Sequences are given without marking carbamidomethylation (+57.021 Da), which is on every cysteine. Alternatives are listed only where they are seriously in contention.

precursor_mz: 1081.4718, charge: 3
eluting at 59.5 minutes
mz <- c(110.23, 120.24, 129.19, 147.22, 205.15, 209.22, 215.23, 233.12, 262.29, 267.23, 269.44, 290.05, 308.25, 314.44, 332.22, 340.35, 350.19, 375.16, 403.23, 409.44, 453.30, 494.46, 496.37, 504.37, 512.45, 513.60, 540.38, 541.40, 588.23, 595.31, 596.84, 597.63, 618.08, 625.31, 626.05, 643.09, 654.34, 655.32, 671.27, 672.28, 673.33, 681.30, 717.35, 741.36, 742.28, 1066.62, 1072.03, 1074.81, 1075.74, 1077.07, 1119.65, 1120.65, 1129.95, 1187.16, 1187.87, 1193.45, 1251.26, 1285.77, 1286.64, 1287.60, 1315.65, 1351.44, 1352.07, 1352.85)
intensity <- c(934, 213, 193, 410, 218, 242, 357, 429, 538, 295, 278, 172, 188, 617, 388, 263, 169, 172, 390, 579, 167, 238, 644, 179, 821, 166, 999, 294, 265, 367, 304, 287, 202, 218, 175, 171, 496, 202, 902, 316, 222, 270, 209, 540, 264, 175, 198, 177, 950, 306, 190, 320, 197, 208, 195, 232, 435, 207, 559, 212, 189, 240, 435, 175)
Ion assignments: 147.22 [y1], 262.29 [y2], 409.44 [y3], 496.37 [y4], 654.34 [y6], 741.36 [y7], 1315.65 [y12], 1193.45 [y21++], 1352.07 [y23++], 233.12 [b2], 332.22 [b3], 403.23 [b4], 540.38 [b5], 671.27 [b6], 681.30 [b11++], 643.09 [b16+++], 1129.95 [b19++], 1187.16 [b20++], 1251.26 [b21++], 129.19 [y1-H2O], 1120.65 [b19-H2O++], 375.16 [a4], 205.15 [a2 or y3++], 1119.65 [y20++ or b9], 110.23 [immonium H], 120.24 [immonium F], 541.40 [b5 isotope], 655.32 [y6 isotope], 672.28 [b6 isotope], 742.28 [y7 isotope]
Leading candidate: MTVAHMWFDNQIHEADTTEDQSGTSFDK picked at isotope +1 [70%] or MTVAHMWFDN[Deamidated]QIHEADTTEDQSGTSFDK [10%] or MTVAHMWFDNQ[Deamidated]IHEADTTEDQSGTSFDK [5%]
Source protein: Sodium/potassium-transporting ATPase subunit alpha-3 (Atp1a3, Q6PIC6) | Taxon: Mus musculus | Observed mass: 3241.394 Da (M+1 peak)

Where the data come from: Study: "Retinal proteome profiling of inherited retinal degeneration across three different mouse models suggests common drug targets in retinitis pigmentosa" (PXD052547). Sample origin: Mus musculus. Conditions of this sample: material: retina; genotype: RhoP23H/WT heterozygous; health: retinitis pigmentosa model (autosomal dominant). Enzymatic digestion was performed using trypsin. Acquired on Orbitrap Fusion Lumos with HCD. The fragment scans are low resolution (about ±0.5 m/z).